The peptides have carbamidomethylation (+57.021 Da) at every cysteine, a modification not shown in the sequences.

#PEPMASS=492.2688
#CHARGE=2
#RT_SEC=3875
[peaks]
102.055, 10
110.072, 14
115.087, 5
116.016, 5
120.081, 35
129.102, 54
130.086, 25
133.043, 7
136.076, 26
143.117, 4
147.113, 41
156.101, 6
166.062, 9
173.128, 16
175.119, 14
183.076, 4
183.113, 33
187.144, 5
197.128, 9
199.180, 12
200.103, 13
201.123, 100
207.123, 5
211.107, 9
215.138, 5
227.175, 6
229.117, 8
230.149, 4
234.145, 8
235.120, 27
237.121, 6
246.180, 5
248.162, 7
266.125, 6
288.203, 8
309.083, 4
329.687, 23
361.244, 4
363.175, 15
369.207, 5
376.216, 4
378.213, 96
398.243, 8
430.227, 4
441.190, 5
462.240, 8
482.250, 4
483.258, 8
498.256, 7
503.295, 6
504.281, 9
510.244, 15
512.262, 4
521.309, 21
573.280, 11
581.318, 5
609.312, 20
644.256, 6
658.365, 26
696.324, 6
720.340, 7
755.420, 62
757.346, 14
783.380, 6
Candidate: EVPHQFVK, very strong, 99%
Modified residues: none
Formula: C46H70N12O12
Theoretical neutral mass: 982.5236 Da
Share of listed intensity explained: 69%
Cleavages seen: 5 of 7
Organism: Mus musculus
Observed mass: 982.523 Da
Specificity: one end was not made by the enzyme
Stretches of unproven order: E1-V2, Q5-F6
Fragment matches:
102.055,a1+
110.072,imm. H
120.081,imm. F
129.102,y1-H2O+
130.086,y1-NH3+
147.113,y1+
197.128,internal-VP
201.123,a2+
207.123,internal-PH-CO
211.107,b2-H2O+
229.117,b2+
235.120,internal-PH
246.180,y2+
266.125,internal-HQ
329.687,y5++
363.175,internal-PHQ
378.213,y6++
483.258,p-H2O++
503.295,y4-H2O+
504.281,y4-NH3+
510.244,internal-PHQF
512.262,internal-HQFV
521.309,y4+
573.280,b5-H2O+
609.312,internal-PHQFV
658.365,y5+
720.340,b6-H2O+
755.420,y6+

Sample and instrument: Organism(s): Mus musculus. Recorded for this sample: genotype: wild type; material: intestine; extract: integral membrane fraction (carbonate-extracted); time: adult. For digestion, trypsin was used.